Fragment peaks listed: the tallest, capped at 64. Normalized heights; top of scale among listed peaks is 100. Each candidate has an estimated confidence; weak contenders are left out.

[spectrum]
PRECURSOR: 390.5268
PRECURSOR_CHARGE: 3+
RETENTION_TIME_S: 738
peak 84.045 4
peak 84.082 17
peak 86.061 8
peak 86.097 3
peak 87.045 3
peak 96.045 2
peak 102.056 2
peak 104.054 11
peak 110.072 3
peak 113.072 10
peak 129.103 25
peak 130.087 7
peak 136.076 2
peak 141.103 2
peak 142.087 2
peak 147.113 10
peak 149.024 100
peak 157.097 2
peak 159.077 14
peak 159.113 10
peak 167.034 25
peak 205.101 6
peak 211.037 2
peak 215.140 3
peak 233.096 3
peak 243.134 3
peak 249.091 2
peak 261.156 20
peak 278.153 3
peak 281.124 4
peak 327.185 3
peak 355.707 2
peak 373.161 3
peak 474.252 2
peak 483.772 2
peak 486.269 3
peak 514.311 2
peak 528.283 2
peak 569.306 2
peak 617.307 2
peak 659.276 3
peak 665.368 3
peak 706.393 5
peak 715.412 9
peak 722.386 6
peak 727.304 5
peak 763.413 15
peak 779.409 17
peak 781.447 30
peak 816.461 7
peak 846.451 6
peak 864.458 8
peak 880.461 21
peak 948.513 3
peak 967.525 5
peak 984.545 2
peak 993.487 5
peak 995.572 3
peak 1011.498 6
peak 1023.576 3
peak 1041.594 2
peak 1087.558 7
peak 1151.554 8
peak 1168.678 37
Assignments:
- 147.113: y1 +K
- 261.156: y4^2+ +KVM[+15.9949]
- 665.368: y6 +GS
- 722.386: y7 +G
- 779.409: y8 +G
- 880.461: y9 +T
- 1011.498: y10 +M
- 159.077: b2 +GT
- 129.103: y1-H2O
- 130.087: y1-NH3
- 715.412: y8-CH4SO
- 816.461: y9-CH4SO
- 993.487: y10-H2O
- 84.082: immonium K-NH3
- 104.054: immonium M
Match: GTMTGGGSKVM[+15.9949]K, 0.55; or GTM[+15.9949]TGGGSKVMK, 0.45
The peaks do not settle the modification site.
Protein match: Structural maintenance of chromosomes protein 4 (SMC4, Q9NTJ3); Location: 749-760; Protein's organism: Homo sapiens; Neutral mass: 1168.559 Da

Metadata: The sample under study is from Homo sapiens. Conditions of this sample: material: lung tumor tissue; clinical group: non-small cell lung carcinoma; extract: MHC class I immunoprecipitation (W6/32), eluted peptides. The spectra come from peptides that were not subjected to protease digestion. Measured on orbitrap.